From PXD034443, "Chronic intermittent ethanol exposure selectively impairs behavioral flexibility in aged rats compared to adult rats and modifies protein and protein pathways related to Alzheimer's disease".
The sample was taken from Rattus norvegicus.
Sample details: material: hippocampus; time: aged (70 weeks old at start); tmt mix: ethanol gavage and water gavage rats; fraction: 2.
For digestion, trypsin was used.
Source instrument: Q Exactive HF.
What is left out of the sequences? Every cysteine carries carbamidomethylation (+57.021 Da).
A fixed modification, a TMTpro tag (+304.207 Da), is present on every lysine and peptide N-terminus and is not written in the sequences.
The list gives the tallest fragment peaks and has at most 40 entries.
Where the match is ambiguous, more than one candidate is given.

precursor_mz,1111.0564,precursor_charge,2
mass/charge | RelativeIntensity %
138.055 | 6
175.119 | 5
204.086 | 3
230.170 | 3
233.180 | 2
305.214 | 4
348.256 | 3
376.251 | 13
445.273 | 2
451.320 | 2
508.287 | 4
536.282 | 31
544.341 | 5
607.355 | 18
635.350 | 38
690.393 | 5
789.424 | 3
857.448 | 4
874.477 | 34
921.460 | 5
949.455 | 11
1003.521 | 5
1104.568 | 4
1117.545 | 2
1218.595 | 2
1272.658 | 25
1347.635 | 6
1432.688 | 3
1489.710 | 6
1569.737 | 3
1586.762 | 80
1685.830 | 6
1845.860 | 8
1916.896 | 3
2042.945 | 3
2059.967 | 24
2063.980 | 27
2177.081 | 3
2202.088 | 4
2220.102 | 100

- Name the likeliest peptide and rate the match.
  1) ACVPGCPATEPSPASFLR, very strong, 99%

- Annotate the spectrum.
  {"y1": 175.119, "y6": 690.393, "y8": 874.477, "y9": 1003.521, "y10": 1104.568, "y12": 1272.658, "y13": 1432.688, "y14": 1489.710, "y15": 1586.762, "y16": 1685.830, "y17": 1845.860, "b1": 376.251, "b2": 536.282, "b3": 635.350, "b5": 789.424, "b6": 949.455, "b8": 1117.545, "b9": 1218.595, "b10": 1347.635, "y8-NH3": 857.448, "y15-NH3": 1569.737, "a1": 348.256, "a2": 508.287, "a3": 607.355, "a6": 921.460, "cleaved tag": 305.214}

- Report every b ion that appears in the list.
  b1, b2, b3, b5, b6, b8, b9 and b10.

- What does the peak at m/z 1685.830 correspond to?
  The signal at m/z 1685.830 corresponds to y16, namely the last 16 residues (VPGCPATEPSPASFLR), charge 1+.